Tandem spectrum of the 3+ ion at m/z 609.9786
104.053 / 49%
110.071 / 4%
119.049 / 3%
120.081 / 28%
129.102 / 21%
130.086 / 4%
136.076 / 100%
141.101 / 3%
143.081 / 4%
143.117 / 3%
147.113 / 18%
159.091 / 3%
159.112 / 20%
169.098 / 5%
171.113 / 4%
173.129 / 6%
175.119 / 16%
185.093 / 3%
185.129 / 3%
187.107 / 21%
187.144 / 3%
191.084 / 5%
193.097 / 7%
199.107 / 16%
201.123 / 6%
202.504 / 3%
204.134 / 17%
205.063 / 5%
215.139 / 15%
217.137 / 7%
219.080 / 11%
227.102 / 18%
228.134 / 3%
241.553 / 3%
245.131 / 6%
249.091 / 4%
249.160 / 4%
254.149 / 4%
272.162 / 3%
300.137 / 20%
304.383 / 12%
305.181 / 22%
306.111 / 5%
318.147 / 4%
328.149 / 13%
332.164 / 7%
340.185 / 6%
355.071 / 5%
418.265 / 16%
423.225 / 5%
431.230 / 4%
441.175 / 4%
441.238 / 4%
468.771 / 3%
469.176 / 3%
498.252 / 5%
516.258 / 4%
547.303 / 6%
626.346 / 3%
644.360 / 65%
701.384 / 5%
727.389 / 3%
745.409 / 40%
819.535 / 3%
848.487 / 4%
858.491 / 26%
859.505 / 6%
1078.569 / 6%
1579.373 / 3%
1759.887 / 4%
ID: VSMLATM(ox)GYITPEITGK (60%); or VSMLATM(ox)GYITPELTGK (40%)
Measured neutral mass: 1826.914 Da
Peak identities (best match):
104.053  imm(M)
129.102  y1-H2O
130.086  y1-NH3
136.076  imm(Y)
147.113  y1
159.112  a2
169.098  b2-H2O
171.113  int TP-CO
185.129  int LA
187.107  b2
187.144  int IT-CO
191.084  int SM-CO
199.107  int TP
201.123  y4-NH3²⁺
204.134  y2
205.063  int M(ox)G
215.139  int IT
217.137  int ML-CO
219.080  int SM
227.102  int PE
245.131  int ML
249.091  int TM(ox)
254.149  int ITG-H2O
272.162  int ITG
300.137  b3-H2O
305.181  y3
306.111  int TM(ox)G
318.147  b3
328.149  int TPE
332.164  int SML
340.185  int PEI
418.265  y4
431.230  b4
469.176  int TM(ox)GY
498.252  int PEITG
547.303  y5
626.346  y6-H2O
644.360  y6
727.389  y7-H2O
745.409  y7
858.491  y8
1078.569  y10

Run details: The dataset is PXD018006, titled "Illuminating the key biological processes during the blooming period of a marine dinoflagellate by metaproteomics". Biological source: Prorocentrum donghaiense. Metaproteomic comparison of field-collected cells of the bloom-forming marine dinoflagellate Prorocentrum donghaiense at non-bloom, mid-bloom and late-bloom stages, asking how high biomass growth is sustained under low CO2 and inorganic nutrients. The deposited runs appear to be high-pH fractions of peptide samples. Recorded for this sample: material: cells (field phytoplankton); setting: coastal sea, dinoflagellate bloom area; extract: tryptic peptides, high-pH reversed-phase fraction. The protein sample was treated with trypsin for digestion. Setup: Q Exactive HF, HCD.